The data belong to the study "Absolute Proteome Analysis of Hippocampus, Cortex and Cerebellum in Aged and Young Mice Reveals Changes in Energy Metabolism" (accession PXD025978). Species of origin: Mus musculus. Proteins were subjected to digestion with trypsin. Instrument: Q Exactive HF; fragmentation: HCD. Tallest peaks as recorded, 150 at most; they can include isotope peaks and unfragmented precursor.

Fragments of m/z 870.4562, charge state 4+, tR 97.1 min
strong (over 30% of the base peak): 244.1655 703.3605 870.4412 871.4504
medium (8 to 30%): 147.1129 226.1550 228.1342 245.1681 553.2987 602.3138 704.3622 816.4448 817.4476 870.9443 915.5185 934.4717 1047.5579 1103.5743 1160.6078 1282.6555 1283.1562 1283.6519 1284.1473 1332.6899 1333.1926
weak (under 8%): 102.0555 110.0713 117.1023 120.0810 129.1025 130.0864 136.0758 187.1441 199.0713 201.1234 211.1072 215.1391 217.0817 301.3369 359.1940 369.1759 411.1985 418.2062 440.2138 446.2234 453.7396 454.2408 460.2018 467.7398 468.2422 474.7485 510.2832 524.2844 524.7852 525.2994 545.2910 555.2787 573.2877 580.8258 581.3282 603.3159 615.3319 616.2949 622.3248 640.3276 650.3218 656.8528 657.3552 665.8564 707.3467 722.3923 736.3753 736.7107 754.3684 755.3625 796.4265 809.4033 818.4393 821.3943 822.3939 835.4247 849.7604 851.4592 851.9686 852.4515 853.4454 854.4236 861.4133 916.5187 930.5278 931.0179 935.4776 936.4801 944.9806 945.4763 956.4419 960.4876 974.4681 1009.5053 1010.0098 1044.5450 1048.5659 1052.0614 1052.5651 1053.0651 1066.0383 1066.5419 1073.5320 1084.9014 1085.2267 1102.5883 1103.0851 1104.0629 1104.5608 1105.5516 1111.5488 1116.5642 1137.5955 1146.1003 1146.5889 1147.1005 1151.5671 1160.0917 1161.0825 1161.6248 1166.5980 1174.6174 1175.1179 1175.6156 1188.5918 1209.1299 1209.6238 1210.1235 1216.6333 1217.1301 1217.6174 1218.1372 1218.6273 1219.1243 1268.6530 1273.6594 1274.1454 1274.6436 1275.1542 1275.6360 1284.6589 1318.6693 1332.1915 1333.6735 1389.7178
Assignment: VQVDAHGNILLSTLEIRNETSGSEVLTGVSDPK - very strong, 99%
Modified residues: none
Elemental formula: C148H248N42O54
Theoretical neutral mass: 3477.7951 Da
Intensity explained: 61%
Bond coverage: 26 of 32
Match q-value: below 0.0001
Source protein: Gamma-aminobutyric acid receptor subunit beta-1 (Gabrb1, P50571)
Organism: Mus musculus
Neutral mass: 3477.796 Da
Order taken from the database: V1-Q2, V3-H6, I16-R17, N18-E19
Fragment ions: y2 = 244.1655 | y7 = 703.3605 | b24++ isotope = 1283.1562 | y6 = 602.3138 | y8 = 816.4448 | b24++ 2nd isotope = 1283.6519 | b24++ = 1282.6555 | b9 = 934.4717 | b10 = 1047.5579 | y7 isotope = 704.3622 | b2 = 228.1342 | y8 isotope = 817.4476 | y9 = 915.5185 | b25++ 2nd isotope = 1333.1926 | b25++ isotope = 1332.6899 | b24++ 3rd isotope = 1284.1473 | y1 = 147.1129 | y2 isotope = 245.1681 | y2-H2O = 226.1550 | b20++ isotope = 1103.0851 | b10++ = 524.2844 | y1-H2O = 129.1025 | b25++ = 1332.1915 | y22++ = 1160.0917 | b20++ = 1102.5883 | y6 isotope = 603.3159 | b10 isotope = 1048.5659 | b9 isotope = 935.4776 | b19++ isotope = 1052.5651 | b9++ = 467.7398 | y4 = 446.2234 | b22++ isotope = 1175.1179 | b11++ = 580.8258 | b23-H2O++ isotope = 1209.6238 | imm. E = 102.0555 | b24-NH3++ = 1274.1454 | b19++ 2nd isotope = 1053.0651 | y5 = 545.2910 | b23-H2O++ = 1209.1299 | y19++ isotope = 1010.0098 | b19++ = 1052.0614 | b8 = 821.3943 | y10 = 1044.5450 | b23++ = 1218.1372 | b6 = 650.3218 | y9 isotope = 916.5187 | b24-H2O++ = 1273.6594 | y3 = 359.1940 | y19++ = 1009.5053 | b22++ = 1174.6174 | b24-NH3++ isotope = 1274.6436 | internal-TL = 215.1391 | b17++ = 930.5278 | y1-NH3 = 130.0864 | b22++ 2nd isotope = 1175.6156 | y23++ = 1216.6333 | b13-H2O++ = 665.8564 | imm. H = 110.0713 | b9++ isotope = 468.2422 | b23-H2O++ 2nd isotope = 1210.1235 | y23++ isotope = 1217.1301 | y20++ isotope = 1066.5419 | b12-H2O++ = 615.3319 | b10++ isotope = 524.7852 | b7 = 707.3467 | internal-LS = 201.1234 | internal-SE-H2O = 199.0713 | y22-NH3++ = 1151.5671 | b21++ = 1146.1003 | b2-NH3 = 211.1072 | y18++ = 944.9806 | b21-NH3++ = 1137.5955 | y20++ = 1066.0383 | y21++ = 1116.5642 | internal-TL-CO = 187.1441 | b8++ = 411.1985 | b8 isotope = 822.3939 | b9 2nd isotope = 936.4801 | y12 = 1188.5918 | internal-SE = 217.0817 | y18++ isotope = 945.4763 | b32+++ = 1111.5488 | b14-H2O++ = 722.3923 | b24-NH3++ 2nd isotope = 1275.1542 | b11++ isotope = 581.3282